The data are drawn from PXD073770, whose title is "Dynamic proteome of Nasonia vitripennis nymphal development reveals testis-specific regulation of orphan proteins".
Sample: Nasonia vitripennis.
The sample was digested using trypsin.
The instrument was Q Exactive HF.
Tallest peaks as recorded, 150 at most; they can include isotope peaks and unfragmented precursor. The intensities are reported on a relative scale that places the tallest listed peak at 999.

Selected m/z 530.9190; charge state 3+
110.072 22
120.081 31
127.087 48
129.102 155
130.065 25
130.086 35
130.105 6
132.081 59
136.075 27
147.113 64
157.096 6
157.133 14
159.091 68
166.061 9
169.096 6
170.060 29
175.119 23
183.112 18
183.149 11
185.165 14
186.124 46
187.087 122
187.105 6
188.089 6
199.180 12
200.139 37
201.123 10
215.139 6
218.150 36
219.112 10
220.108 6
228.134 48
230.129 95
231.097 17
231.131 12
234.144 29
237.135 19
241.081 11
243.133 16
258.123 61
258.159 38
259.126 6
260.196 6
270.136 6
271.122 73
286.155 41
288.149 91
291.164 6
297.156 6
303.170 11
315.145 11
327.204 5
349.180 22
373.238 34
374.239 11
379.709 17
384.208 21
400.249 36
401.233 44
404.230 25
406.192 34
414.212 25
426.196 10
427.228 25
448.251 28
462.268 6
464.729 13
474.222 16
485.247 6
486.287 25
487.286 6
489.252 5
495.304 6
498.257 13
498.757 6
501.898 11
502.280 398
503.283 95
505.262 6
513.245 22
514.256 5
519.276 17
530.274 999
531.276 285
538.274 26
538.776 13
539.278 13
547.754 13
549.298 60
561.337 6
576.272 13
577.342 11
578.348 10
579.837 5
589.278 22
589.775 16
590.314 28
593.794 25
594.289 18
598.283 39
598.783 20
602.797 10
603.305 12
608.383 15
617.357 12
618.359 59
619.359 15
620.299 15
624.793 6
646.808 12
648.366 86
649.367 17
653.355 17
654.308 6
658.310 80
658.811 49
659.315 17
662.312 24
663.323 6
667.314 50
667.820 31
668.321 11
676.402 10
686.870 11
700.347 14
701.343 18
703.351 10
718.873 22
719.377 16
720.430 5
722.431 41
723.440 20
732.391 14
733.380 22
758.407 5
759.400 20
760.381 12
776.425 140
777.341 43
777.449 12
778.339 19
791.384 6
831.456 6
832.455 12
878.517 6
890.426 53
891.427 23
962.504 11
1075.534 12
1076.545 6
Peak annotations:
y1 +K 147.113
y2 +A 218.150
y3 +W 404.230
y5 +EE 662.312
y6 +D 777.341
y7 +I 890.426
y9 +GK 1075.534
y9²⁺ 538.274
y10²⁺ +E 602.797
y11²⁺ +E 667.314
b2 +AW 258.123
y1-H2O 129.102
y1-NH3 130.086
y2-H2O 200.139
y2-NH3 201.123
y10-H2O²⁺ 593.794
y11-H2O²⁺ 658.310
a2 230.129
immonium W 159.091
y1-H2O isotope 130.105
a2 isotope 231.131
b2 isotope 259.126
y9²⁺ isotope 538.776
y9²⁺ 2nd isotope 539.278
y11-H2O²⁺ isotope 658.811
y11-H2O²⁺ 2nd isotope 659.315
y11²⁺ isotope 667.820
y11²⁺ 2nd isotope 668.321
y6 isotope 778.339
y7 isotope 891.427
y9 isotope 1076.545
Candidate: AWEEGKIDEEWAK
Match probability: 99%
Modifications: none
Chemical formula: C72H103N17O24
Mass error: -0.6 ppm
Matched intensity: 21%
Bond coverage: 9 of 12
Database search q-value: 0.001
Measured neutral mass: 1589.735 Da
Residues whose order the peaks leave open: A1-W2, G5-K6
Probably co-isolated: VWQVSISSR (2+), giving y1 175.119, b2 286.155, y3 349.180, b3 414.212, y4 462.268, y5 549.298, y6 648.366, y7 776.425, y8 962.504